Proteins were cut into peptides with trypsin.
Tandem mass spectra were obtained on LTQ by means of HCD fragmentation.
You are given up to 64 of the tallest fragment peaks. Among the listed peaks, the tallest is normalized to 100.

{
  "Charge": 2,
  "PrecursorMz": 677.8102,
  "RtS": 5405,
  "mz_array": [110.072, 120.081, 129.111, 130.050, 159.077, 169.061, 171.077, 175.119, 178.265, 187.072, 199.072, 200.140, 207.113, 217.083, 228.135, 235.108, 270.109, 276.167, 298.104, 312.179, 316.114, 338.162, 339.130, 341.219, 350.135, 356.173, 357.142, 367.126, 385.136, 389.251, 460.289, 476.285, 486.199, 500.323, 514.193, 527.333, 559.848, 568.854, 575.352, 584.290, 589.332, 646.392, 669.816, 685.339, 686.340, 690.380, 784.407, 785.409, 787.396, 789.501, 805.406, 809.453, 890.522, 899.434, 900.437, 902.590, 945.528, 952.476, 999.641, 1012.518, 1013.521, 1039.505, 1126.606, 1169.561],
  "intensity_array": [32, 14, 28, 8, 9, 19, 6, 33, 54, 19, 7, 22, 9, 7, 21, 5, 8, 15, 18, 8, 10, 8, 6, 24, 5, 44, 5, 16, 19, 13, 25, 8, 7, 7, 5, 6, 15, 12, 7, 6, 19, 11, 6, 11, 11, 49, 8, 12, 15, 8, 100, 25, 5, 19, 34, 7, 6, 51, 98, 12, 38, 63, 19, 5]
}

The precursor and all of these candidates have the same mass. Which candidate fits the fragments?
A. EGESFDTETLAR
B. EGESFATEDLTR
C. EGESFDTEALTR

Which one? C, EGESFDTEALTR. Counting the matched b and y ions gives 9 for A, 8 for B and 11 for C.

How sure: 0.99
Ion assignments: 805.406 y7 | 1039.505 y9 | 952.476 y8 | 690.380 y6 | 175.119 y1 | 460.289 y4 | 187.072 b2 | 589.332 y5 | 385.136 b4-18 | 169.061 b2-18 | 298.104 b3-18 | 276.167 y2 | 787.396 y7-18 | 120.081 Imm-F | 389.251 y3 | 316.114 b3 | 159.077 a2 | 207.113 internal-SF-28 | 217.083 internal-ES | 199.072 internal-ES-18 | 350.135 internal-SFD | 235.108 internal-SF